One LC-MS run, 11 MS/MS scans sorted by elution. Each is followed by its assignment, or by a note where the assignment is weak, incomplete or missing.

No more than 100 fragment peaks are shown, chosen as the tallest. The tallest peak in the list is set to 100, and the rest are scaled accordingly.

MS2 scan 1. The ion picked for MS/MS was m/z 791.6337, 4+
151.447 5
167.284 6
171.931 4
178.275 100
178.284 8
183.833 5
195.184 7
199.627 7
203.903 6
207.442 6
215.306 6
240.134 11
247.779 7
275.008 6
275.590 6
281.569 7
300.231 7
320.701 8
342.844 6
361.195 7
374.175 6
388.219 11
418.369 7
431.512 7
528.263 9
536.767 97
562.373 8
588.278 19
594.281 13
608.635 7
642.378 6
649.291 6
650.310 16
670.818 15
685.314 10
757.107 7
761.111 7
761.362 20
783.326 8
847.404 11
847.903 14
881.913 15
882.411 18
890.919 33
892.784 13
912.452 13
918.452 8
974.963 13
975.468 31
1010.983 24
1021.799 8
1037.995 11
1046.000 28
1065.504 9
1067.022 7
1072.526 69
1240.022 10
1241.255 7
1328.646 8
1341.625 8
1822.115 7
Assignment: [Acetyl]-MEEGGRDKAPVQPQQSPAAAPGGTDEKPSGK via the M+1 peak, leaning, 70%; else MEEGGRDK[Acetyl]APVQPQQSPAAAPGGTDEKPSGK via the M+1 peak, doubtful, 20%
Identified fragments (top candidate): 536.767 [y11 2+] | 1072.526 [y11] | 890.919 [b16 2+] | 975.468 [y10] | 1046.000 [b20 2+] | 882.411 [b16-NH3 2+] | 650.310 [b18 3+] | 670.818 [b12 2+] | 881.913 [b16-H2O 2+] | 847.903 [b15 2+ isotope] | 974.963 [b18 2+] | 594.281 [b16 3+] | 388.219 [y4] | 847.404 [b15 2+] | 240.134 [PAA internal] | 918.452 [y9]

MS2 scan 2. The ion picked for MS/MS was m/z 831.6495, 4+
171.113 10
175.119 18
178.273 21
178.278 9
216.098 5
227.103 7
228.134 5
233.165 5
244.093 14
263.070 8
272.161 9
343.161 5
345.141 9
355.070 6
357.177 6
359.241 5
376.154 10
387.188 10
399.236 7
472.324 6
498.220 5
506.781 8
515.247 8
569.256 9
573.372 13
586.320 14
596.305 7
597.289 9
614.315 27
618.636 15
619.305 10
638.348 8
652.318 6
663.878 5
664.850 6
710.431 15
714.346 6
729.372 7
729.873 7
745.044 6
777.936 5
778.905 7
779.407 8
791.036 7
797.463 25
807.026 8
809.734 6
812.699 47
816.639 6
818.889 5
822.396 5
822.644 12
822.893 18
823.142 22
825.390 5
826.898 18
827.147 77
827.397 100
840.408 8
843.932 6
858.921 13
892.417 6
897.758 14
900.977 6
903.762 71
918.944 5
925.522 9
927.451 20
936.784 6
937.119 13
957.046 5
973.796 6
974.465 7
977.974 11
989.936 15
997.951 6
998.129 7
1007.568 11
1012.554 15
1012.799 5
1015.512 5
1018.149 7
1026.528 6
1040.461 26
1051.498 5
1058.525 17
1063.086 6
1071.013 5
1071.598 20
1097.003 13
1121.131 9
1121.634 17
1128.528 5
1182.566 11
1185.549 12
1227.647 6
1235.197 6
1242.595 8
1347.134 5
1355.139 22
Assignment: [Acetyl]-KTDQVPEINDWTHC[Carbamidomethyl]VETSQSQSHTLAIR via the M+1 peak, leaning, 80%; else K[Acetyl]TDQVPEINDWTHC[Carbamidomethyl]VETSQSQSHTLAIR via the M+1 peak, doubtful, 20%
Identified fragments (top candidate): 827.397 [p-NH3 4+ isotope] | 827.147 [p-NH3 4+] | 903.762 [y23 3+] | 614.315 [b5] | 797.463 [y7] | 1355.139 [y23 2+] | 927.451 [y16 2+] | 175.119 [y1] | 826.898 [p-H2O 4+] | 710.431 [y6] | 618.636 [y16 3+] | 1012.554 [y9] | 586.320 [a5] | 244.093 [DQ internal] | 573.372 [y5] | 937.119 [y24 3+ isotope] | 858.921 [y15 2+] | 1185.549 [y20 2+] | 1182.566 [b10] | 977.974 [y17 2+] | 171.113 [b1] | 387.188 [b3] | 925.522 [y8] | 345.141 [TDQ internal] | 569.256 [PEIND internal] | 597.289 [b5-NH3] | 272.161 [b2] | 779.407 [y14 2+ isotope] | 840.408 [b7] | 515.247 [b4] | 506.781 [y9 2+] | 227.103 [PE internal] | 729.873 [y13 2+ isotope] | 778.905 [y14 2+] | 399.236 [y7 2+] | 596.305 [b5-H2O] | 729.372 [y13 2+] | 1227.647 [y11] | 357.177 [EIN internal] | 714.346 [y18 3+] | 664.850 [y12 2+] | 652.318 [y17 3+] | 997.951 [b16 2+] | 472.324 [y4] | 936.784 [y24 3+] | 498.220 [b4-NH3] | 918.944 [y16-NH3 2+] | 228.134 [QV internal] | 343.161 [DQV internal] | 822.396 [b7-H2O] | 359.241 [y3] | 1051.498 [y27 3+] | 216.098 [SQ internal] | 1071.013 [y18 2+] | 1128.528 [y19 2+]

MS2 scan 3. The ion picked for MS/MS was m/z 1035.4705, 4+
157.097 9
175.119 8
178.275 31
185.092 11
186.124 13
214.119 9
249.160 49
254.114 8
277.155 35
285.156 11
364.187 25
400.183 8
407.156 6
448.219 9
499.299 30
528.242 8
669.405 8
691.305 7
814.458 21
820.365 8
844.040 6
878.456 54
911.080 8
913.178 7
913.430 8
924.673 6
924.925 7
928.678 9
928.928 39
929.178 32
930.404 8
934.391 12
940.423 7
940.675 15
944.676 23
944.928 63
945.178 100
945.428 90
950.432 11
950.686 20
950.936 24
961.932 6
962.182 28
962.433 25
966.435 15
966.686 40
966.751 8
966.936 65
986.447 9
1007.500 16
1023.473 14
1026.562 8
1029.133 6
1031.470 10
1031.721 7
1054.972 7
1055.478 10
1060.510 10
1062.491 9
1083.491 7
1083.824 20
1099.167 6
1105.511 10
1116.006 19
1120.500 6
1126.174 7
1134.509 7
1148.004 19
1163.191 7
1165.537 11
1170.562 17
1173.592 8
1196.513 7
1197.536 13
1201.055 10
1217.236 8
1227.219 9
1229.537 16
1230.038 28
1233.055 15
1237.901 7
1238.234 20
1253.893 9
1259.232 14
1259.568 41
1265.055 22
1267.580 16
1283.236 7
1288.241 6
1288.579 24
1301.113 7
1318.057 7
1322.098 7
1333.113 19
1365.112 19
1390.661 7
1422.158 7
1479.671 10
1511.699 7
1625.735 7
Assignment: LYSPSSQQYQDISIAYGEHLMQEHM[Dioxidation]YEPAGLM[Oxidation]FAR, doubtful, 25%; else LYSPSSQQYQDISIAYGEHLM[Dioxidation]QEHMYEPAGLM[Oxidation]FAR, doubtful, 15%
Identified fragments (top candidate): 945.178 [y32 4+ 2nd isotope] | 945.428 [y32 4+ 3rd isotope] | 966.936 [y33 4+ 2nd isotope] | 944.928 [y32 4+ isotope] | 878.456 [y8] | 249.160 [a2] | 1259.568 [y32 3+ isotope] | 966.686 [y33 4+ isotope] | 277.155 [b2] | 1230.038 [y20 2+ isotope] | 364.187 [b3] | 1288.579 [y33 3+ isotope] | 944.676 [y32 4+] | 1265.055 [y21 2+] | 814.458 [y8-CH4SO] | 1083.824 [y27 3+ isotope] | 1333.113 [y23-CH4SO 2+] | 1148.004 [y19 2+] | 1116.006 [y19-CH4SO 2+] | 1365.112 [y23 2+] | 1170.562 [y10] | 1229.537 [y20 2+] | 1007.500 [y9] | 1233.055 [y21-CH4SO 2+] | 966.435 [y33 4+] | 1259.232 [y32 3+] | 1197.536 [y20-CH4SO 2+] | 1479.671 [b13-H2O] | 1055.478 [y17 2+ isotope] | 986.447 [y16 2+] | 175.119 [y1] | 528.242 [PSSQQ internal] | 400.183 [PSSQ internal] | 1083.491 [y27 3+] | 691.305 [PSSQQY internal] | 1126.174 [y28 3+] | 1054.972 [y17 2+] | 1029.133 [y26 3+] | 1288.241 [y33 3+] | 407.156 [YQD internal]

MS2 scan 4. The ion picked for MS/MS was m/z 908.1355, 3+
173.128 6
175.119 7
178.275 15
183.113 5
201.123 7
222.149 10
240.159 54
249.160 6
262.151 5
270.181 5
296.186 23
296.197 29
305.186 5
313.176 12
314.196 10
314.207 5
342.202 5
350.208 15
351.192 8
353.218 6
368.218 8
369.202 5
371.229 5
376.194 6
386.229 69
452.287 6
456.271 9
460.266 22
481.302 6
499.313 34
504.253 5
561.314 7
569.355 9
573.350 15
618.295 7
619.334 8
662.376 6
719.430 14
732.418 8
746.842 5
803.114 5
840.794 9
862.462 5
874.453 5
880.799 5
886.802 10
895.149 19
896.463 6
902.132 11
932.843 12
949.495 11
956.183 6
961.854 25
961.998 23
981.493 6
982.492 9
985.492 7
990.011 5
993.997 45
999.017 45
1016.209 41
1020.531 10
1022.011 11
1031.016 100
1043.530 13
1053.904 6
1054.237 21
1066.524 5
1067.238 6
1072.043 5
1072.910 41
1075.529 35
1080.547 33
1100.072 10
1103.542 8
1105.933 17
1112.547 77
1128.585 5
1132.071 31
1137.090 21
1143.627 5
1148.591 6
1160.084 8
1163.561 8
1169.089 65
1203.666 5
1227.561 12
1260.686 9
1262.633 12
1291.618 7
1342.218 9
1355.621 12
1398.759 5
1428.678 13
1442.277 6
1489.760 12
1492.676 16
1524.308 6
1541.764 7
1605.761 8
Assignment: no reliable match

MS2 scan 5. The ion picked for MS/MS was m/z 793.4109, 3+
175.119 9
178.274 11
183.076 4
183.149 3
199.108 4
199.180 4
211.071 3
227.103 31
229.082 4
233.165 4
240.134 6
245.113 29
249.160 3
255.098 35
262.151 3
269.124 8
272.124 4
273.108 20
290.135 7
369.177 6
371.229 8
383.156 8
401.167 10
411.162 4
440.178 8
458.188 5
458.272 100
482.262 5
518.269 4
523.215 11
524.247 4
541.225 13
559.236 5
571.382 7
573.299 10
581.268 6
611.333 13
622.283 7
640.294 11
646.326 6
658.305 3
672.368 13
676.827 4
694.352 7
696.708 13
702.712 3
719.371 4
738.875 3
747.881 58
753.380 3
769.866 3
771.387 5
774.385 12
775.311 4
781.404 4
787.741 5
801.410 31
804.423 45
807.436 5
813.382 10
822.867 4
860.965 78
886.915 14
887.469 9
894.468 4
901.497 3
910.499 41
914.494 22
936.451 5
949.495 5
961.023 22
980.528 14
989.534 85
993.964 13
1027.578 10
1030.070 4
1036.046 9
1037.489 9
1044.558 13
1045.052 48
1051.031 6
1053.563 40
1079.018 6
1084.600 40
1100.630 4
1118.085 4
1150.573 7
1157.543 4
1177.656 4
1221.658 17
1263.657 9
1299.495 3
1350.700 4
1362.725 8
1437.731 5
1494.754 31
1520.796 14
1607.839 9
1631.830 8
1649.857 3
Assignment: [Acetyl]-TEQGTVLIGSEHGLIEVDPVSR, leaning, 65%
Identified fragments: 458.272 [y4] | 989.534 [y19 2+] | 860.965 [y16 2+] | 747.881 [y14 2+] | 1045.052 [y20-NH3 2+] | 804.423 [y15 2+] | 910.499 [y17 2+] | 1053.563 [y20 2+] | 1084.600 [y10] | 255.098 [b2-H2O] | 1494.754 [y14] | 801.410 [y7] | 245.113 [a2] | 914.494 [y8] | 961.023 [y18 2+] | 273.108 [b2] | 1221.658 [y11] | 980.528 [y19-H2O 2+] | 541.225 [b5-H2O] | 611.333 [y11 2+] | 1044.558 [y20-H2O 2+] | 672.368 [y6] | 640.294 [b6-H2O] | 573.299 [y5] | 1027.578 [y9] | 401.167 [b3] | 1607.839 [y15] | 175.119 [y1] | 383.156 [b3-H2O] | 371.229 [GTVL internal] | 440.178 [b4-H2O] | 1437.731 [y13] | 559.236 [b5] | 458.188 [b4] | 787.741 [p-NH3 3+] | 771.387 [b7] | 719.371 [y13 2+] | 1350.700 [y12] | 894.468 [b17-H2O 2+] | 411.162 [GSEH internal] | 1118.085 [y21 2+] | 901.497 [y17-H2O 2+] | 658.305 [b6] | 753.380 [b7-H2O] | 738.875 [y14-H2O 2+] | 262.151 [y2] | 702.712 [y20 3+]

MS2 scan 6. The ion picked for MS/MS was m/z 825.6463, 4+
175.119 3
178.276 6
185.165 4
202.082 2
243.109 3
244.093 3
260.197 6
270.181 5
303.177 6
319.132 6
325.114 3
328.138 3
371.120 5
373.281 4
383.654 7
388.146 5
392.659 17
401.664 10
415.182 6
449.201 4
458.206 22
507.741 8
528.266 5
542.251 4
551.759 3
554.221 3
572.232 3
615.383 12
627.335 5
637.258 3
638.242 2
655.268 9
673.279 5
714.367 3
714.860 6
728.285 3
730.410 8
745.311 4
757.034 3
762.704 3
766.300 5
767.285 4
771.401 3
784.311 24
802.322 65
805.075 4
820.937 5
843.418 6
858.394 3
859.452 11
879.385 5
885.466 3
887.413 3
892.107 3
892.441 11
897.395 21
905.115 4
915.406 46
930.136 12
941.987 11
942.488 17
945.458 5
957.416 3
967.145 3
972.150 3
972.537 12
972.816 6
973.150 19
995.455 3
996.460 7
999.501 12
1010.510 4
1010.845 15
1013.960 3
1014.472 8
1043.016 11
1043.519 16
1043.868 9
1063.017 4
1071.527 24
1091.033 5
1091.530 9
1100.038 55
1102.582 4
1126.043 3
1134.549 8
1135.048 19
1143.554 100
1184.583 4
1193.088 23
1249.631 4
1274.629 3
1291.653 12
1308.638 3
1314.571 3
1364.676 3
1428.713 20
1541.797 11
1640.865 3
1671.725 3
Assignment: QDGSPSTELVSGGSDNQVIHW[Trp->Kynurenin]EIEDNQLLK, fairly confident, 90%
Identified fragments: 1143.554 [y20 2+] | 802.322 [b8] | 1100.038 [y19 2+] | 915.406 [b9] | 1071.527 [y18 2+] | 784.311 [b8-H2O] | 1193.088 [y21 2+] | 897.395 [b9-H2O] | 1428.713 [y11] | 1135.048 [y20-NH3 2+] | 942.488 [y15 2+ isotope] | 1043.519 [y17 2+ isotope] | 1291.653 [y10] | 615.383 [y5] | 972.537 [y8] | 999.501 [y16 2+] | 941.987 [y15 2+] | 1541.797 [y12] | 1043.016 [y17 2+] | 859.452 [y7] | 655.268 [b7-H2O] | 1091.530 [y19-NH3 2+] | 1134.549 [y20-H2O 2+] | 1014.472 [b10] | 730.410 [y6] | 996.460 [b10-H2O] | 415.182 [PSTE internal] | 260.197 [y2] | 714.860 [y11 2+] | 528.266 [PSTEL internal] | 388.146 [b4] | 371.120 [b4-NH3] | 1091.033 [y19-H2O 2+] | 627.335 [PSTELV internal] | 673.279 [b7] | 820.937 [y13 2+] | 1063.017 [y18-NH3 2+] | 1249.631 [y22 2+] | 1184.583 [y21-NH3 2+] | 373.281 [y3] | 771.401 [y12 2+] | 1640.865 [y13] | 887.413 [a9] | 1274.629 [y10-NH3] | 762.704 [y20 3+] | 572.232 [b6] | 244.093 [b2] | 554.221 [b6-H2O] | 243.109 [NQ internal] | 1364.676 [y24 2+] | 328.138 [HW[Trp->Kynurenin] internal] | 202.082 [SGG internal]

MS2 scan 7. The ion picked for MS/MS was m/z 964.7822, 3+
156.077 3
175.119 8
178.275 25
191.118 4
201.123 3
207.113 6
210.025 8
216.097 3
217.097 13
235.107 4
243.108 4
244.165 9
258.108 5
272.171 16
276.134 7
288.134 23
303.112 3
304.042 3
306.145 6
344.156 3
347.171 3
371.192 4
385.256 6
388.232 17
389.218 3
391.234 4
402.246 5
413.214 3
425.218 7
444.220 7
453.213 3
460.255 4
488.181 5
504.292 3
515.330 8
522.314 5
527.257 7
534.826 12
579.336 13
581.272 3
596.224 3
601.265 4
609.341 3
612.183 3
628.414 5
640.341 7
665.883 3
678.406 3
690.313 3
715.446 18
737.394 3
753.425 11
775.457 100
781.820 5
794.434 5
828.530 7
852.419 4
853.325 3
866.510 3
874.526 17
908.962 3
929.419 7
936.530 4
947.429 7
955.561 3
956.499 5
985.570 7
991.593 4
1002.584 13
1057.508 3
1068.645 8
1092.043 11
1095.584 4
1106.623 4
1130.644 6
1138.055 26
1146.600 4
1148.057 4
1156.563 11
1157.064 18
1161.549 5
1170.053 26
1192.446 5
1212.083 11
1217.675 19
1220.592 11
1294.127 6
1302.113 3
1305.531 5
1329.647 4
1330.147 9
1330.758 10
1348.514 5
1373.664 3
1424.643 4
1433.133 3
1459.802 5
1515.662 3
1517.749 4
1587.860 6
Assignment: GNMVVLVHDSGDAEDEENDILLNGLSH, fairly confident, 90%
Identified fragments: 753.425 [y7] | 640.341 [y6] | 527.257 [y5] | 207.113 [y4 2+] | 243.108 [y2] | 1424.643 [b14] | 1095.584 [y10] | 303.112 [b3] | 866.510 [y8] | 156.077 [y1] | 413.214 [y4]

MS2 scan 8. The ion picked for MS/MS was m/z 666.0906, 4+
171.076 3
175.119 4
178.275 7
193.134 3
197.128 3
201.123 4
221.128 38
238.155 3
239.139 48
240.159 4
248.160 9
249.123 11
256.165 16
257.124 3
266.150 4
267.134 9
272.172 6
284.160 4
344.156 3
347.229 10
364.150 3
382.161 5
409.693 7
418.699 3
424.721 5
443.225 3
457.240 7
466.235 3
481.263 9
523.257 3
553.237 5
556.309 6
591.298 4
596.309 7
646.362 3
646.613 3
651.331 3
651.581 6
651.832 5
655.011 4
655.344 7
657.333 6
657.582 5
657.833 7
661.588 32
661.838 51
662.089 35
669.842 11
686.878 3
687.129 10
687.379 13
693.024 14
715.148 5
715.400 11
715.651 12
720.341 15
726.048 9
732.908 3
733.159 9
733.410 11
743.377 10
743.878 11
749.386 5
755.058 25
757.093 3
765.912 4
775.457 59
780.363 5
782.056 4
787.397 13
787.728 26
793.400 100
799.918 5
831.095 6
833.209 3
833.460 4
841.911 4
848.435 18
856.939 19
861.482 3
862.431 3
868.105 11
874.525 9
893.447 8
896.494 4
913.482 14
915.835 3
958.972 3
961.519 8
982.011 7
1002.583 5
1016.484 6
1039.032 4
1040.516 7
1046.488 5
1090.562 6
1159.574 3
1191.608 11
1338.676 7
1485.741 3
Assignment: [Acetyl]-QIDSVNHINLFFTELKEEDVTK, leaning, 70%
Identified fragments: 793.400 [y20 3+] | 661.838 [p-NH3 4+] | 221.128 [FT-CO internal] | 662.089 [p-NH3 4+ isotope] | 661.588 [p-H2O 4+] | 755.058 [y19 3+] | 856.939 [y14 2+] | 848.435 [y7] | 256.165 [a2] | 720.341 [y6] | 913.482 [y15 2+] | 693.024 [y17 3+] | 743.878 [y12 2+ isotope] | 249.123 [FT internal] | 1191.608 [y10] | 669.842 [y11 2+] | 347.229 [y3] | 743.377 [y12 2+] | 248.160 [y2] | 481.263 [y8 2+] | 267.134 [b2-NH3] | 726.048 [y18 3+] | 961.519 [y8] | 982.011 [y16 2+] | 409.693 [b7-H2O 2+] | 1338.676 [y11] | 655.344 [y16 3+ isotope] | 596.309 [y10 2+] | 1090.562 [y9] | 831.095 [y21 3+] | 382.161 [b3-NH3] | 799.918 [y13 2+] | 424.721 [y7 2+] | 1046.488 [b9-NH3] | 1039.032 [y17 2+] | 655.011 [y16 3+] | 284.160 [b2] | 201.123 [VT internal] | 266.150 [b2-H2O] | 841.911 [b14-H2O 2+] | 591.298 [y5] | 466.235 [b8-H2O 2+] | 1159.574 [b10-NH3] | 1485.741 [y12] | 523.257 [b9-H2O 2+] | 171.076 [b1] | 418.699 [b7 2+]

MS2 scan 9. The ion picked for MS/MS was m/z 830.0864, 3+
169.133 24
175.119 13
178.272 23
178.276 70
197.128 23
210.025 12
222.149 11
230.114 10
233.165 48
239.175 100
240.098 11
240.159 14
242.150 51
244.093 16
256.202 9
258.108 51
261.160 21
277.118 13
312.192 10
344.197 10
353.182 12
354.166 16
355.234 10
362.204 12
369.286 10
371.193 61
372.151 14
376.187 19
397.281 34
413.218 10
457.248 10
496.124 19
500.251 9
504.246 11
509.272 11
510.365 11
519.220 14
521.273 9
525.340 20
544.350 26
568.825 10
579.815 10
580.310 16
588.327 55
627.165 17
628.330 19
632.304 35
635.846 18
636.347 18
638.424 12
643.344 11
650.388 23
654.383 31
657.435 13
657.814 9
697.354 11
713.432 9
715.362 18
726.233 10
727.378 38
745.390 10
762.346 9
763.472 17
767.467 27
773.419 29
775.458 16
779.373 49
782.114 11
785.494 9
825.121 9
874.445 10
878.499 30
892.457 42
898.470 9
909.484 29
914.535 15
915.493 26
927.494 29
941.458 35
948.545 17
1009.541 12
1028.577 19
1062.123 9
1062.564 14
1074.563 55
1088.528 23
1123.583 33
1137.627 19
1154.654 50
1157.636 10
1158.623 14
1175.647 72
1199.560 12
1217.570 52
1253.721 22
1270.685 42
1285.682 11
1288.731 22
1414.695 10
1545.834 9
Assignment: K[Acetyl]QDTISPEFEPVFSLFAFTNK via the M+1 peak, tentative, 60%; else [Acetyl]-KQDTISPEFEPVFSLFAFTNK via the M+1 peak, doubtful, 35%
Identified fragments (top candidate): 1074.563 [y9] | 1217.570 [b10] | 1270.685 [y11] | 727.378 [y6] | 941.458 [b8] | 909.484 [y8-H2O] | 927.494 [y8] | 1088.528 [b9] | 628.330 [b5] | 636.347 [y11 2+ isotope] | 635.846 [y11 2+] | 715.362 [b6] | 580.310 [y5] | 1199.560 [b10-H2O] | 362.204 [y3] | 697.354 [b6-H2O] | 509.272 [y4] | 344.197 [y3-H2O] | 657.814 [b11 2+]

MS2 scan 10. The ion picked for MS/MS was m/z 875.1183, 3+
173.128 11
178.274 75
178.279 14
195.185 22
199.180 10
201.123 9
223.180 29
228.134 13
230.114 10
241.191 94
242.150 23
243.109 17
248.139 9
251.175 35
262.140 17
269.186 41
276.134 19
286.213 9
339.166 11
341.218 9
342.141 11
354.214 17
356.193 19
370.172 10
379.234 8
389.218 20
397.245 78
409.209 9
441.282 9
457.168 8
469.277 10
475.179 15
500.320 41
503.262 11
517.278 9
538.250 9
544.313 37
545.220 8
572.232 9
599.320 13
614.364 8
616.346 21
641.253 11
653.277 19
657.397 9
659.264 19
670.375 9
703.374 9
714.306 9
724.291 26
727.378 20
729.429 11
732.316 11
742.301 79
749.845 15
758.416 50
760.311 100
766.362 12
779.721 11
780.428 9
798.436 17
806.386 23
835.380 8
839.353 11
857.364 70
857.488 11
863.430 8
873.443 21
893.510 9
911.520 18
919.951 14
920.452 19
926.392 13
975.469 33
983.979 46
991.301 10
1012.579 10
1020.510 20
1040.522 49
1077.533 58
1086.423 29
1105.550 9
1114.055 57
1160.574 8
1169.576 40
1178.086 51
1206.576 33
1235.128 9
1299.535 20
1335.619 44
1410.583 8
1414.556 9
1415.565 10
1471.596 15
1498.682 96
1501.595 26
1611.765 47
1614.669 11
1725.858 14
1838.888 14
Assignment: [Acetyl]-LLQFIQNIIYEEGFDGSNPQKK, tentative, 45%
Identified fragments: 1498.682 [y13] | 241.191 [a2] | 397.245 [b3] | 1077.533 [y10] | 1114.055 [y19 2+] | 1178.086 [y20 2+] | 758.416 [y7] | 1040.522 [y18 2+] | 1611.765 [y14] | 983.979 [y17 2+] | 1335.619 [y12] | 500.320 [y4] | 269.186 [b2] | 1169.576 [y20-NH3 2+] | 544.313 [b4] | 251.175 [b2-H2O] | 975.469 [y17-NH3 2+] | 1206.576 [y11] | 242.150 [y4-NH3 2+] | 806.386 [y14 2+] | 873.443 [y8] | 1020.510 [y9] | 389.218 [LQF internal] | 276.134 [QF internal] | 356.193 [IQN internal] | 920.452 [y16 2+ isotope] | 354.214 [PQK internal] | 243.109 [QN internal] | 749.845 [y13 2+] | 1838.888 [y16] | 919.951 [y16 2+] | 228.134 [NI internal] | 503.262 [FIQN internal] | 469.277 [IQNI internal] | 1012.579 [b8] | 248.139 [QF-CO internal] | 517.278 [QFIQ internal] | 341.218 [NII internal] | 657.397 [b5] | 1105.550 [y19-NH3 2+] | 614.364 [y5] | 379.234 [b3-H2O]

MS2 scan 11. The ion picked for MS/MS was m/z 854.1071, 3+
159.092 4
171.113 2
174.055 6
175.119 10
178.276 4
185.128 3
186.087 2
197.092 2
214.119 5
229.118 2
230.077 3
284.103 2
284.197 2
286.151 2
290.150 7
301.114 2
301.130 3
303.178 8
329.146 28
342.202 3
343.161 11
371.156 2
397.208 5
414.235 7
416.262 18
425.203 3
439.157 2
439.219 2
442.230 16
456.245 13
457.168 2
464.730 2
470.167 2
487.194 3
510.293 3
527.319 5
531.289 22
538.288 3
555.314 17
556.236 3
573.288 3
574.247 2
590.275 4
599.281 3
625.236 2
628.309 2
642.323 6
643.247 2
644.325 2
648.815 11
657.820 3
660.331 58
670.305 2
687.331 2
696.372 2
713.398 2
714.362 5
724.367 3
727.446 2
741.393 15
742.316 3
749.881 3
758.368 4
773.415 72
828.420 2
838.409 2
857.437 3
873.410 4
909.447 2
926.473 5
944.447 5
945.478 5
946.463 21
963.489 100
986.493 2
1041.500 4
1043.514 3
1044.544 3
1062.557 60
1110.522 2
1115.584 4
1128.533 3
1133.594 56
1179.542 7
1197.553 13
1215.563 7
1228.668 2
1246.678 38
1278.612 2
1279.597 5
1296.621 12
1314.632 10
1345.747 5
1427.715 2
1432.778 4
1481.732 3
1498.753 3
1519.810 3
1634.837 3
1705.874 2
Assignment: VNDLLWNADSSVLAVW[Trp->Kynurenin]LEDLQR, fairly confident, 90%
Identified fragments: 963.489 [y7] | 773.415 [y6] | 1062.557 [y8] | 660.331 [y5] | 1133.594 [y9] | 1246.678 [y10] | 329.146 [b3] | 531.289 [y4] | 946.463 [y7-NH3] | 416.262 [y3] | 555.314 [b5] | 442.230 [b4] | 741.393 [b6] | 456.245 [NDLL internal] | 1197.553 [b11-H2O] | 1296.621 [b12-H2O] | 343.161 [NDL internal] | 1314.632 [b12] | 175.119 [y1] | 303.178 [y2] | 1215.563 [b11] | 290.150 [VW[Trp->Kynurenin] internal] | 414.235 [a4] | 642.323 [y5-H2O] | 214.119 [b2] | 945.478 [y7-H2O] | 926.473 [b8] | 1345.747 [y11] | 527.319 [a5] | 159.092 [Imm-W] | 1432.778 [y12] | 1115.584 [y9-H2O] | 1041.500 [b9] | 487.194 [WNAD internal] | 538.288 [b5-NH3] | 301.130 [WN internal] | 1498.753 [b14] | 230.077 [ND internal] | 425.203 [b4-NH3] | 1044.544 [y8-H2O] | 342.202 [DLL internal] | 1128.533 [b10] | 1634.837 [y14] | 1519.810 [y13] | 185.128 [LA internal] | 1481.732 [b14-NH3] | 724.367 [b6-NH3] | 909.447 [b8-NH3] | 286.151 [y2-NH3] | 1705.874 [y15] | 1228.668 [y10-H2O] | 284.197 [VLA internal] | 1110.522 [b10-H2O] | 1427.715 [b13] | 171.113 [AV internal] | 186.087 [NA internal] | 838.409 [b7-NH3] | 197.092 [b2-NH3] | 301.114 [NAD internal] | 229.118 [DL internal] | 713.398 [a6]

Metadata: The proteins underwent trypsin digestion. These spectra were measured on Orbitrap Fusion Lumos.